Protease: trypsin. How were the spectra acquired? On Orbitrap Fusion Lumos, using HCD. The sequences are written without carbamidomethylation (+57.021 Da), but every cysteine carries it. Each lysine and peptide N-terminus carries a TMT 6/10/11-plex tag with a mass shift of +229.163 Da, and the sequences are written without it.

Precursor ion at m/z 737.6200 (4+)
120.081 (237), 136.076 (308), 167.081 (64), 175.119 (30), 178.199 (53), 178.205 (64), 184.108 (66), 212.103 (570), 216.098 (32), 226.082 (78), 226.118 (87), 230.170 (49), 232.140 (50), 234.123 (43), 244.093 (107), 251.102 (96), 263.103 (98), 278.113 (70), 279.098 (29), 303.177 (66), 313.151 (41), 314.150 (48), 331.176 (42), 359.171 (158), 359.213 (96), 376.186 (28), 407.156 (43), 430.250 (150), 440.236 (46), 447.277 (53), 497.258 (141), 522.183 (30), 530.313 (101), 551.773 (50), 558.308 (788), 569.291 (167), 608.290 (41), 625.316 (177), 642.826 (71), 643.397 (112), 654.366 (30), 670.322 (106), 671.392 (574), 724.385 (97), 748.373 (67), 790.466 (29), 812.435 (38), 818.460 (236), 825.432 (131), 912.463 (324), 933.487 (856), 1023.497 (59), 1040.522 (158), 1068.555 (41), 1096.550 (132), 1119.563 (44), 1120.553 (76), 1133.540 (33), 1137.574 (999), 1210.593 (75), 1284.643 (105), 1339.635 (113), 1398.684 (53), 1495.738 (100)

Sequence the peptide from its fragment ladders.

The neutral mass is 2946.451 Da for the 4+ precursor at m/z 737.6200.

y ladder from the C-terminus, baseline water + proton = 19.018:
y1 175.119: +156.101 = R
y2 232.140: +57.021 = G
y3 303.177: +71.037 = A
y4 440.236: +137.059 = H
y5 497.258: +57.022 = G
y6 625.316: +128.058 = Q
y7 724.385: +99.069 = V
y8 825.432: +101.047 = T
y9 912.463: +87.031 = S
y10 1040.522: +128.059 = Q
y11 1137.574: +97.052 = P
y12 1284.643: +147.069 = F
y13 1398.684: +114.041 = N
y14 1495.738: +97.054 = P
What remains between the final y ion and the whole peptide (MH+)? 1451.72 = a stretch that the mass alone does not identify

b-ion series, N-terminus onward, starting at 1.007 (a proton):
b1 359.213: +358.206 = E with the terminal +229.16
b2 430.250: +71.037 = A
b3 558.308: +128.058 = Q
b4 671.392: +113.084 = L/I
b5 818.460: +147.068 = F
b6 933.487: +115.027 = D
b7 1096.550: +163.063 = Y
b8 1210.593: +114.043 = N
b9 1339.635: +129.042 = E

From b 1339.635, y 1495.738 and the neutral mass: 113.09 = L/I

With a calculated mass of 2946.446 Da, EAQIFDYNEIPNFPQSTVQGHAGR is the matched peptide. The steps do not tell L from I, so the letters chosen there are not shown by the ladders.

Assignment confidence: 0.99
Matched peaks:
imm(F): 120.081
imm(Y): 136.076
y1: 175.119
int PN-28: 184.108
int PN: 212.103
int QS: 216.098
int NE-18: 226.082
int PQ: 226.118
intact tag: 230.170
y2: 232.140
int NE: 244.093
int DY-28: 251.102
int FD: 263.103
int YN: 278.113
int DY: 279.098
y3: 303.177
int PQS: 313.151
int PNF: 359.171
b1: 359.213
int IFD: 376.186
int YNE: 407.156
b2: 430.250
y4: 440.236
y5: 497.258
int DYNE: 522.183
a3: 530.313
b3: 558.308
y11^2: 569.291
y6-17: 608.290
y6: 625.316
y12^2: 642.826
a4: 643.397
b4-17: 654.366
b4: 671.392
y7: 724.385
y14^2: 748.373
a5: 790.466
b5: 818.460
y8: 825.432
y9: 912.463
b6: 933.487
y10-17: 1023.497
y10: 1040.522
a7: 1068.555
b7: 1096.550
y11-18: 1119.563
y11-17: 1120.553
y11: 1137.574
b8: 1210.593
y12: 1284.643
b9: 1339.635
y13: 1398.684
y14: 1495.738